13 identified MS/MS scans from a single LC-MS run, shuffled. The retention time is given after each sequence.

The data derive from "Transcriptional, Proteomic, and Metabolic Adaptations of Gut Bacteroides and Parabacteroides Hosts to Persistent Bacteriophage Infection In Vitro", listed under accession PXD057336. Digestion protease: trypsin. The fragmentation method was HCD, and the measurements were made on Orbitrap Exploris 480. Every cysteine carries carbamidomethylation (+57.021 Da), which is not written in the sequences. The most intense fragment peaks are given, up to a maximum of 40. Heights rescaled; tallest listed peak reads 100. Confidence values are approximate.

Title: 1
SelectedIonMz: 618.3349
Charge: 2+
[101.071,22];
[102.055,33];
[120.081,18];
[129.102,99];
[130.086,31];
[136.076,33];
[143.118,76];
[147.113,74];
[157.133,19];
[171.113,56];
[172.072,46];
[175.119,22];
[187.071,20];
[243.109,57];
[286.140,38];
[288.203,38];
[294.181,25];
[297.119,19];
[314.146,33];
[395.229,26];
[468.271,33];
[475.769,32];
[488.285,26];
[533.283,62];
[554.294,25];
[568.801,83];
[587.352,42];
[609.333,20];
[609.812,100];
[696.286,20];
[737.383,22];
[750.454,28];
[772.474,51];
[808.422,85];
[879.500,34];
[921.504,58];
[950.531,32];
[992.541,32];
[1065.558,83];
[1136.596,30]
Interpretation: VADAENKITFK
Assignment confidence: 99%
Matched peaks: y1-H2O = 129.10, y9 = 1065.56, y10 2+ = 568.80, a2 = 143.12, y1 = 147.11, y9 2+ = 533.28, b2 = 171.11, b3 = 286.14, y7 = 879.50, immonium E = 102.06, y8 2+ = 475.77, y8 = 950.53, y1-NH3 = 130.09, y10 = 1136.60, y6 = 750.45, y3 = 395.23, y2 = 294.18, precursor-H2O 2+ = 609.33, internal-AD = 187.07, immonium F = 120.08
Elution time: 43.0 minutes

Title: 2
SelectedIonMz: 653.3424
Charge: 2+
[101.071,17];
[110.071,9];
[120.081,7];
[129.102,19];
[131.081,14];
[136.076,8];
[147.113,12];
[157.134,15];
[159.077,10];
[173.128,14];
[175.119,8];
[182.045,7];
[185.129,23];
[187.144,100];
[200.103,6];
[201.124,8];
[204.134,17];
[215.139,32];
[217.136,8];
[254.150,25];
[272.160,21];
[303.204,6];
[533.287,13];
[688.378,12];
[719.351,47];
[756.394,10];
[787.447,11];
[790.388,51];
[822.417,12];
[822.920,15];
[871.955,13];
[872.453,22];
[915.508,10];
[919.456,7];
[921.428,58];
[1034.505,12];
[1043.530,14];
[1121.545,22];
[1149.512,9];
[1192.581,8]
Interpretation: IASIMAGEGMLGR
Assignment confidence: 90%
Matched peaks: y9 = 921.43, y8 = 790.39, y7 = 719.35, b3-H2O = 254.15, b2 = 185.13, y11 = 1121.55, b3 = 272.16, a2 = 157.13, internal-AS-CO = 131.08, internal-SI-CO = 173.13, y5 = 533.29, y10 = 1034.51, internal-AS = 159.08, y12 = 1192.58, internal-SI = 201.12, y1 = 175.12
Elution time: 73.5 minutes

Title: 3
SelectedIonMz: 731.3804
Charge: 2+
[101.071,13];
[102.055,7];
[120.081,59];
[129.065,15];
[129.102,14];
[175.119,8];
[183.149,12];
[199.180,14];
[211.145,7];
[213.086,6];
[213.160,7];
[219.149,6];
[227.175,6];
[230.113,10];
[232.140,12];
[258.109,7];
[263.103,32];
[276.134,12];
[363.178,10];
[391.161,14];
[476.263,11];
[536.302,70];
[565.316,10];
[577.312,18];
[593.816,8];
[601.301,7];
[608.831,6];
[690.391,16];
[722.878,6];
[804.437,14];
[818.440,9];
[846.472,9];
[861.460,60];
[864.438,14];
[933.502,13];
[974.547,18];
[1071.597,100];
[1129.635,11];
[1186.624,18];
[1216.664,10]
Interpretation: GAFDPLGNLTLMGR
Assignment confidence: 99%
Matched peaks: y10 = 1071.60, y10 2+ = 536.30, y8 = 861.46, immonium F = 120.08, internal-FD = 263.10, y5 = 577.31, y9 = 974.55, y11 = 1186.62, y6 = 690.39, b2 = 129.07, y7 = 804.44, b4 = 391.16, a2 = 101.07, b3 = 276.13, y2 = 232.14, internal-PL-CO = 183.15, y4 = 476.26, y3 = 363.18, y1 = 175.12, y11 2+ = 593.82, internal-PL = 211.15, b6 = 601.30, internal-DP = 213.09
Elution time: 104.9 minutes

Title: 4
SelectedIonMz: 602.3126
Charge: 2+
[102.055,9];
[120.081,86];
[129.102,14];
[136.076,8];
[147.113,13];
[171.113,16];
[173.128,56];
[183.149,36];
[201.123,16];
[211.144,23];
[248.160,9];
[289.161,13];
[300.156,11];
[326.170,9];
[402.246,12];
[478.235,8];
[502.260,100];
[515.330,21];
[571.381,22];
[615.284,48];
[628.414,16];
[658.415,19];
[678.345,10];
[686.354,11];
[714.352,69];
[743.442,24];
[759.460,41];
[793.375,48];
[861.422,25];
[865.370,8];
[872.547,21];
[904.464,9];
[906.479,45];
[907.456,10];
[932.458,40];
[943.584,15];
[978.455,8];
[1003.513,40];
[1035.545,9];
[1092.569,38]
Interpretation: SLPLDSIMAEK
Assignment confidence: 90%
Matched peaks: y9 2+ = 502.26, a2 = 173.13, y7 = 793.38, y9 = 1003.51, b2 = 201.12, y1-H2O = 129.10, y1 = 147.11, y6 = 678.35, internal-PLD = 326.17, immonium E = 102.06, y4 = 478.24
Further peaks fit a co-eluting peptide: RTNGGEVFALTSPLITK, 3+, precursor 602.00. Ions: y2 = 248.16, y5 = 571.38, b6 = 615.28, y6 = 658.42, b7 = 714.35, y7 = 759.46, b8 = 861.42, y8 = 872.55, b9 = 932.46, y9 = 943.58
Elution time: 77.5 minutes

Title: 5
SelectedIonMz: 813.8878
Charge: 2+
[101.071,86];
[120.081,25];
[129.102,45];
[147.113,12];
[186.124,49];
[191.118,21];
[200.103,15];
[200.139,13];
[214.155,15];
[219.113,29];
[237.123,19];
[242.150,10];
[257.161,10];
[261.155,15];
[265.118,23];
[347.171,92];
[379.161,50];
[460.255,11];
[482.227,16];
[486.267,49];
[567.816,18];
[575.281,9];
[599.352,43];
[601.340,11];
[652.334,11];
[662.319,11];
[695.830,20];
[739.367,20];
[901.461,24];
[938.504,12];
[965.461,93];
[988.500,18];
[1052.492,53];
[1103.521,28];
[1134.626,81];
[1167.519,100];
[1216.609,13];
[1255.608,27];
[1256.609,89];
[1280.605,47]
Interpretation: FAQIDSPESGIM[Oxidation]TSK
Assignment confidence: 99%
Matched peaks: y11 = 1167.52, y9 = 965.46, b3 = 347.17, immonium Q = 101.07, y10 = 1052.49, y12 = 1280.61, y1-H2O = 129.10, b2 = 219.11, y11-CH4SO = 1103.52, immonium F = 120.08, y9-CH4SO = 901.46, a2 = 191.12, y13-H2O 2+ = 695.83, y7 = 739.37, y10-CH4SO = 988.50, y4 = 482.23, internal-AQ = 200.10, internal-QI-CO = 214.16, y12-CH4SO = 1216.61, y1 = 147.11, b4 = 460.26, y6 = 652.33, b6 = 662.32, internal-QI = 242.15, b5 = 575.28
Elution time: 56.6 minutes

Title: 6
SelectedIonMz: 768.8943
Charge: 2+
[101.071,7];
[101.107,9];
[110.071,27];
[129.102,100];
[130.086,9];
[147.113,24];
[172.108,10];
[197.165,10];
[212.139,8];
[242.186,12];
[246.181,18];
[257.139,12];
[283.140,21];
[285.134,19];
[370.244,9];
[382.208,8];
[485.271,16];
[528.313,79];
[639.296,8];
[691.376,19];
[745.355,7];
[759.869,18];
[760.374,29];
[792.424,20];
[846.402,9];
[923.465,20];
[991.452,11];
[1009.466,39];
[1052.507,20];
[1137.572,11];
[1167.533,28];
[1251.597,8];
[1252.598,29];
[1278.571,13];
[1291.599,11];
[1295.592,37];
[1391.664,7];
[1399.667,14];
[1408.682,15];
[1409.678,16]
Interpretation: KIQDEMTYPGQVK
Assignment confidence: 90%
Matched peaks: y1-H2O = 129.10, y5 = 528.31, b8 = 1009.47, y11 = 1295.59, precursor-NH3 2+ = 760.37, y10 = 1167.53, y1 = 147.11, internal-PGQ = 283.14, y9 = 1052.51, y8 = 923.47, y7 = 792.42, y6 = 691.38, y2 = 246.18, b4 = 485.27, y12 M+1 = 1409.68, y12 = 1408.68, y11-NH3 = 1278.57, b2 = 242.19, b11 = 1291.60, b8-H2O = 991.45, y1-NH3 = 130.09, a1 = 101.11, b3 = 370.24, b7 = 846.40, y11-H2O 2+ = 639.30, internal-PGQV = 382.21, immonium Q = 101.07, b6 = 745.36
Elution time: 47.9 minutes

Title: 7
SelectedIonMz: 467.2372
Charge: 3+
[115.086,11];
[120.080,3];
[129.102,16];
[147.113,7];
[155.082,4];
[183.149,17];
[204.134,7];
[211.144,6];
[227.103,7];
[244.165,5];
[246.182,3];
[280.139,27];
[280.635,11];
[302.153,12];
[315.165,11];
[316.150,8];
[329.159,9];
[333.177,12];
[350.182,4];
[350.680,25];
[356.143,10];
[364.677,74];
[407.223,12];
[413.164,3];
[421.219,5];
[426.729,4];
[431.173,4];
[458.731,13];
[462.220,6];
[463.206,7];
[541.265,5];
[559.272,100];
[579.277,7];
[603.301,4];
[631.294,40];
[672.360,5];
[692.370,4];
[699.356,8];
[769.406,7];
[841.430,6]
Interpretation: GPNHGPAPIPEEGK
Assignment confidence: 99%
Matched peaks: y5 = 559.27, b8 2+ = 364.68, b7 = 631.29, y5 2+ = 280.14, internal-PI-CO = 183.15, y1-H2O = 129.10, y3 = 333.18, y3-H2O = 315.17, b6 2+ = 280.64, internal-PEE = 356.14, b7 2+ = 316.15, internal-PE = 227.10, y1 = 147.11, y7 = 769.41, y2 = 204.13, b5 = 463.21, y4 = 462.22, internal-PI = 211.14, b9 = 841.43, b9 2+ = 421.22, y6 = 672.36, y5-H2O = 541.27, a7 = 603.30, b2 = 155.08, internal-PEEG = 413.16
Elution time: 38.3 minutes

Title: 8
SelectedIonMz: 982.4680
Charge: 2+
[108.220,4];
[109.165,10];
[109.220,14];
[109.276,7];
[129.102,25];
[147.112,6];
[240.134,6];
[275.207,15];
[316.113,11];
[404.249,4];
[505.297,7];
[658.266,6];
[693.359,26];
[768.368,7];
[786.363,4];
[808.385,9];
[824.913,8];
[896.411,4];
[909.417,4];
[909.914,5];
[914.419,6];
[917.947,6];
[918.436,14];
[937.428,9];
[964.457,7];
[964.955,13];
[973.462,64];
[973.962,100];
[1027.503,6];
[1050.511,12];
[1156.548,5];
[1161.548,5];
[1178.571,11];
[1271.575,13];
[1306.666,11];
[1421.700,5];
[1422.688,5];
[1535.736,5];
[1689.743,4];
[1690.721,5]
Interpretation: EGELNDKQLEDGMTEKK
Assignment confidence: 99%
Matched peaks: precursor-NH3 2+ = 973.96, precursor-H2O 2+ = 973.46, y6 = 693.36, y1-H2O = 129.10, y2 = 275.21, b11 = 1271.58, y9 = 1050.51, y10 = 1178.57, y11 = 1306.67, b3 = 316.11, y7 = 808.39, y8 = 937.43, y14 2+ = 824.91, y4 = 505.30, y13 2+ = 768.37, b6 = 658.27, b8 = 914.42, y16 2+ = 917.95, y1 = 147.11, b9 = 1027.50, b16 2+ M+1 = 909.91, y13 = 1535.74, b10 = 1156.55, y10-NH3 = 1161.55, y12 = 1421.70, b8-H2O = 896.41, b16 2+ = 909.42, y3 = 404.25, b7 = 786.36
Elution time: 43.6 minutes

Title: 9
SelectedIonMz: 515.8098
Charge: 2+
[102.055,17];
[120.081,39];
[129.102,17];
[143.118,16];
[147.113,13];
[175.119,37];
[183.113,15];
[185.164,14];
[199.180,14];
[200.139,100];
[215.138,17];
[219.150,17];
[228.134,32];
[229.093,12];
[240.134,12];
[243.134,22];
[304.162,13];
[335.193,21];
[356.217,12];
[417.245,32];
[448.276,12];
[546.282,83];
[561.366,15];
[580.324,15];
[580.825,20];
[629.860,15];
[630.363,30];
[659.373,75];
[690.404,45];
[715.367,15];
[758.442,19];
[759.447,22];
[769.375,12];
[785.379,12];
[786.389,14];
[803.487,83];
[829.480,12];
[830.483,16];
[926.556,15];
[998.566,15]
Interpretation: NLLEIISTK
Assignment confidence: 99%
Matched peaks: a2 = 200.14, y7 = 803.49, y6 = 690.40, b2 = 228.13, y3 = 335.19, y1-H2O = 129.10, immonium E = 102.06, y5 = 561.37, y1 = 147.11, y4 = 448.28, internal-LLE = 356.22
Further peaks fit a co-eluting peptide: FVNNAPAAVLELER, 3+, precursor 514.95. Ions: y1 = 175.12, y2 = 304.16, y3 = 417.25, y5 = 659.37, y6 = 758.44, y7 = 829.48
Elution time: 80.5 minutes

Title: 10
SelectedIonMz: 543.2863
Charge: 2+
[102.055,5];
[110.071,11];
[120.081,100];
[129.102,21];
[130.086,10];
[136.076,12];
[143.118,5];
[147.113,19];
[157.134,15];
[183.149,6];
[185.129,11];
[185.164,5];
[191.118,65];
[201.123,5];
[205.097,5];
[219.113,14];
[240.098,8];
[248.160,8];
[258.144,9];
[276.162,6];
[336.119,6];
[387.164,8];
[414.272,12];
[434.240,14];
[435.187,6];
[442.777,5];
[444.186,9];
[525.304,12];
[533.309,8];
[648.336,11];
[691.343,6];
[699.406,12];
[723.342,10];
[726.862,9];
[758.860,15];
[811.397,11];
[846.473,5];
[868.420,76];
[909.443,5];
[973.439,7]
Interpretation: [Gln->pyro-Glu]-QQFGVEPAVK
Assignment confidence: 99%
Matched peaks: immonium F = 120.08, y1-H2O = 129.10, y1 = 147.11, y7 = 699.41, y4 = 414.27, y5-H2O = 525.30, y1-NH3 = 130.09, b4 = 444.19, b2 = 240.10, b3 = 387.16, immonium E = 102.06, y8 = 846.47
Elution time: 71.6 minutes

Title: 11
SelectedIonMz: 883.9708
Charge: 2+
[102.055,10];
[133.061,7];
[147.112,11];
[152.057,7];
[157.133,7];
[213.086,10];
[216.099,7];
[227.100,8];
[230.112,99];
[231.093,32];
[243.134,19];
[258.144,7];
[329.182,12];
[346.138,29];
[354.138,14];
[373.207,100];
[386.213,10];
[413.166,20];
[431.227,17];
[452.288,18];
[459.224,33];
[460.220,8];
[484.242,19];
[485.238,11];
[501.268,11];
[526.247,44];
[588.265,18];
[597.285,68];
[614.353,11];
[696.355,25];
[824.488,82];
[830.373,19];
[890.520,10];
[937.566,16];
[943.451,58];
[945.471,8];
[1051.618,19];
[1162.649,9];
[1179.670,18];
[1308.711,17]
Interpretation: [Gln->pyro-Glu]-QYALEQNLPLLQPEK
Assignment confidence: 99%
Matched peaks: y3 = 373.21, y7 = 824.49, b8 = 943.45, b4 = 459.22, b3 = 346.14, internal-LE = 243.13, y4-NH3 = 484.24, y9 = 1051.62, b7 = 830.37, internal-PLLQ = 452.29, b5 = 588.27, y10 = 1179.67, a4 = 431.23, y11 = 1308.71, y8 = 937.57, y5 = 614.35, internal-LEQN = 485.24, y4 = 501.27, y1 = 147.11, immonium E = 102.06, y10-NH3 = 1162.65, internal-PE = 227.10, y2-H2O = 258.14
Elution time: 112.4 minutes

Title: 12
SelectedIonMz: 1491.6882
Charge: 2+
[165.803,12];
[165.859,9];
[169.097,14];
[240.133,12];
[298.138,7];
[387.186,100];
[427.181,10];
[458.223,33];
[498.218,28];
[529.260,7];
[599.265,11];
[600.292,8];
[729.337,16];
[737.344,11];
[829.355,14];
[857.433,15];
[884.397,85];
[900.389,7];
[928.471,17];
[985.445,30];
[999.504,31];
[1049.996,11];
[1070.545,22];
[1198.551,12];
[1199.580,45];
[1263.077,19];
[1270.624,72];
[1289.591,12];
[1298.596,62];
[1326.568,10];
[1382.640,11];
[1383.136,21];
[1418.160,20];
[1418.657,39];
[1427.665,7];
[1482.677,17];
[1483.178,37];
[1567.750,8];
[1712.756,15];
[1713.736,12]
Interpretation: KAAEEAEKAAAEAPAEEATETPAEEAPAAE
Assignment confidence: 99%
Matched peaks: y4 = 387.19, y9 = 884.40, b13 = 1270.62, b26 2+ = 1298.60, b12 = 1199.58, b29 2+ M+1 = 1418.66, precursor-NH3 2+ = 1483.18, y5 = 458.22, b10 = 999.50, y10 = 985.45, internal-PAEEA = 498.22, b11 = 1070.55, b28 2+ M+1 = 1383.14, b29 2+ = 1418.16, b25 2+ = 1263.08, b9 = 928.47, precursor-H2O 2+ = 1482.68, b7 = 729.34, b8 = 857.43, y17 = 1712.76, internal-AP = 169.10, internal-APA = 240.13, b24 2+ = 1198.55, b26-H2O 2+ = 1289.59, internal-PAEEAT = 599.27, b28 2+ = 1382.64, b21 2+ = 1050.00, internal-PAEE = 427.18, b16 = 1567.75, b6 = 600.29, internal-EAP = 298.14, b5 = 529.26
Elution time: 54.1 minutes

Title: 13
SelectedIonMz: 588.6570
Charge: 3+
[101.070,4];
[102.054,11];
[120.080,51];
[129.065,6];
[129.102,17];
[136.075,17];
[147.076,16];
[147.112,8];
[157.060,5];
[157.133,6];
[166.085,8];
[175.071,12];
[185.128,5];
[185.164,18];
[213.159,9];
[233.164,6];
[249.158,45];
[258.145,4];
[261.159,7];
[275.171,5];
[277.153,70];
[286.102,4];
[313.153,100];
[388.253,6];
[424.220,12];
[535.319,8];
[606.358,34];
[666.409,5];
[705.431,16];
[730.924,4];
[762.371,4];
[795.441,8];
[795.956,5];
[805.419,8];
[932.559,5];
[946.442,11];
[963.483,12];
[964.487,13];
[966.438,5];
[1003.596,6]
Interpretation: SSEESKIANLVAFLQK
Assignment confidence: 99%
Matched peaks: immonium F = 120.08, y5 = 606.36, y1-H2O = 129.10, a2 = 147.08, y6 = 705.43, b2 = 175.07, immonium E = 102.05, b9 = 946.44, y1 = 147.11, y14 2+ = 795.44, y4 = 535.32, y3 = 388.25, y9 = 1003.60, y2 = 275.17, b2-H2O = 157.06, y8 = 932.56, y12 2+ = 666.41, y13 2+ = 730.92, b3-H2O = 286.10, y2-NH3 = 258.15, immonium Q = 101.07
Elution time: 108.5 minutes